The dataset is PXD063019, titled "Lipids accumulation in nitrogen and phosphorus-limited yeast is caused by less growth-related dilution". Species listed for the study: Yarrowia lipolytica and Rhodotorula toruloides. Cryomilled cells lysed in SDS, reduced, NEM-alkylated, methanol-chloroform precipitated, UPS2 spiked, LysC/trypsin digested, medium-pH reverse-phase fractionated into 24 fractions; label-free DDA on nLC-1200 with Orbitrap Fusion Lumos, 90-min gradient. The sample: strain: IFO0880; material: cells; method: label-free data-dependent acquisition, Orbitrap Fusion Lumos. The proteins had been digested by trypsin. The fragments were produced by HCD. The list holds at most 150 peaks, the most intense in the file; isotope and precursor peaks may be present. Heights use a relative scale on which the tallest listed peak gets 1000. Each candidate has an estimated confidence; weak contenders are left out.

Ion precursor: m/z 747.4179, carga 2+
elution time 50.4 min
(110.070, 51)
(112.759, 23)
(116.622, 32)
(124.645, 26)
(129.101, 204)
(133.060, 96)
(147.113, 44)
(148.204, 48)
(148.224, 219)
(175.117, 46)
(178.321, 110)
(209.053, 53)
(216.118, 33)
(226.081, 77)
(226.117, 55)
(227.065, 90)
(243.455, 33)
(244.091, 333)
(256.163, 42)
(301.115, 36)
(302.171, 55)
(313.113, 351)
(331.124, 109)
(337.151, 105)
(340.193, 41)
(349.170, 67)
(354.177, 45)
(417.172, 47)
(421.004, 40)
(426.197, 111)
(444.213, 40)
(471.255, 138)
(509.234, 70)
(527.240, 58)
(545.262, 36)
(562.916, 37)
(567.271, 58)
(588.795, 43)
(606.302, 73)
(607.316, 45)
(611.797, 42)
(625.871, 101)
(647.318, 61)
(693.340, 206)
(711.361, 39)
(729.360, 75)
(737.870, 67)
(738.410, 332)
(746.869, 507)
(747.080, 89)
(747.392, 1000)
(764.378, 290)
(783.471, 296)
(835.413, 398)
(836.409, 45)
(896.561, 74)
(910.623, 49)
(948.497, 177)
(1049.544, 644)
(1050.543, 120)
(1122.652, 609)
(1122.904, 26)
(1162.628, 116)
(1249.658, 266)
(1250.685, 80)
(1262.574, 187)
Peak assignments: y1 +R (175.12) | y7 (783.47) | y8 +L (896.56) | y10 +PE (1122.65) | y11^2 +K (625.87) | b2 +EN (244.09) | b6 (711.36) | b2-18 (226.08) | b2-17 (227.07) | b3-18 (354.18) | b6-18 (693.34) | prec-18^2 (738.41)
Potential peptides: {"ENKPELPTTPVLR": "90%"}
Molecular formula: C66H112N18O21
Monoisotopic mass: 1492.8249 Da
Intensity explained: 25%
Bond coverage: 5 of 12
Measured neutral mass: 1492.821 Da
Stretches of unproven order: E1-N2, P4-E5, P7-L12